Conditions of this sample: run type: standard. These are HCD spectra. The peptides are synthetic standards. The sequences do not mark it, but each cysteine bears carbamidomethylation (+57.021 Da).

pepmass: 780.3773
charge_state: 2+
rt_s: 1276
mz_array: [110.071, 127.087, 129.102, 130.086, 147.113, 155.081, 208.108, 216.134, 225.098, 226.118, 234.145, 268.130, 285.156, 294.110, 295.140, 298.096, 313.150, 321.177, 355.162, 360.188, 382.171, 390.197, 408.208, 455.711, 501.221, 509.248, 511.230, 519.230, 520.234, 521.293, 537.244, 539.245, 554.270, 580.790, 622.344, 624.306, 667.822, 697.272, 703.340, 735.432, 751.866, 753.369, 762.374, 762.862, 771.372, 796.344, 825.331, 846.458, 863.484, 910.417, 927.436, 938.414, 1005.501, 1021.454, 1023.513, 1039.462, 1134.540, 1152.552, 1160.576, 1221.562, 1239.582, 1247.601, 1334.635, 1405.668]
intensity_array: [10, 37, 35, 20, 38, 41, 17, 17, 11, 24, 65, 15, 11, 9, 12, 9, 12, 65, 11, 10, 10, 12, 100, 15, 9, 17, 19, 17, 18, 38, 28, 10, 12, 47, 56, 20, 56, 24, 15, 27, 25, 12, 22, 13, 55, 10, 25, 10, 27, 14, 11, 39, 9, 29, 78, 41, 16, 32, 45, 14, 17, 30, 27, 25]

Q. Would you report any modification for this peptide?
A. Modifications to report: none.

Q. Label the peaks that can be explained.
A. 147.113 -> y1; 234.145 -> y2; 321.177 -> y3; 408.208 -> y4; 521.293 -> y5; 622.344 -> y6; 863.484 -> y8; 1023.513 -> y9; 1160.576 -> y10; 580.790 -> y10^2; 1247.601 -> y11; 624.306 -> y11^2; 1334.635 -> y12; 667.822 -> y12^2; 1405.668 -> y13; 703.340 -> y13^2; 751.866 -> y14^2; 155.081 -> b2; 226.118 -> b3; 313.150 -> b4; 537.244 -> b6; 697.272 -> b7; 825.331 -> b8; 938.414 -> b9; 1039.462 -> b10; 520.234 -> b10^2; 1152.552 -> b11; 1239.582 -> b12; 129.102 -> y1-18; 130.086 -> y1-17; 216.134 -> y2-18; 390.197 -> y4-18; 846.458 -> y8-17; 1005.501 -> y9-18; 208.108 -> b3-18; 295.140 -> b4-18; 382.171 -> b5-18; 519.230 -> b6-18; 1021.454 -> b10-18; 511.230 -> b10-18^2; 1134.540 -> b11-18; 1221.562 -> b12-18; 127.087 -> a2; 285.156 -> a4; 509.248 -> a6; 910.417 -> a9; 771.372 -> precursor-18^2; 225.098 -> internal SH; 298.096 -> internal HC; 110.071 -> H immonium

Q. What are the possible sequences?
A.
- GPASSHCQLTLSSSK | very high, 99%

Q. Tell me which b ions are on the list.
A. b2, b3, b4, b6, b7, b8, b9, b10, b11 and b12.

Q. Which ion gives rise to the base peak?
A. m/z 408.208, ion y4, the last 4 residues (SSSK), charge 1+.

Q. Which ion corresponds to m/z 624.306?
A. The peak at m/z 624.306 is y11^2: the last 11 residues (SHCQLTLSSSK), charge 2+.